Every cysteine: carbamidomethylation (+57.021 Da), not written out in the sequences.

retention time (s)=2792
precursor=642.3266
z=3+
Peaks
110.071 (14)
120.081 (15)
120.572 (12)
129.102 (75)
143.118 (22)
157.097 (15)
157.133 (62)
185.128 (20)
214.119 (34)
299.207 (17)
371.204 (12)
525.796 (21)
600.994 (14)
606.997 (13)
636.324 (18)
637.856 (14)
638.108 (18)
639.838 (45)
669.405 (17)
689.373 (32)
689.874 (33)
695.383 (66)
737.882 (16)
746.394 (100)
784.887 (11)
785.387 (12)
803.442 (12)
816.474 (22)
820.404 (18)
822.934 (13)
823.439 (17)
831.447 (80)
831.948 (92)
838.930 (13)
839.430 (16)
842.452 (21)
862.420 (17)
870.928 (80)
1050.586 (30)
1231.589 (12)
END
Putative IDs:
* ALTASHINQM[+15.9949]FPNIHSK (0.90)
Bond coverage: 7 of 16
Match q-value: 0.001
Source protein: Condensin complex subunit dpy-26 (dpy-26, G5EGE9)
Organism: Caenorhabditis elegans
Observed mass: 1923.958 Da
Cleavage: one end was not made by the enzyme
Annotation:
110.071  immonium H
120.081  immonium F
129.102  y1-H2O
157.133  a2
185.128  b2
371.204  y3
636.324  parent-H2O(3+)
695.383  y6
784.887  y13(2+)
785.387  y13(2+) 13C
820.404  y14(2+)
838.930  y15-CH4SO(2+)
839.430  y15-CH4SO(2+) 13C
842.452  y7
862.420  y15-NH3(2+)
870.928  y15(2+)
1231.589  y10

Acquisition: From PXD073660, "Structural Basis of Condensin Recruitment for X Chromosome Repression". Sample source (organism): Caenorhabditis elegans. Sample details: treatment: BS3 cross-linking; dose: 0.5 mM BS3; extract: in-gel trypsin digest of cross-linked bands. The protein sample was treated with trypsin for digestion. The instrument in this experiment was Orbitrap Ascend.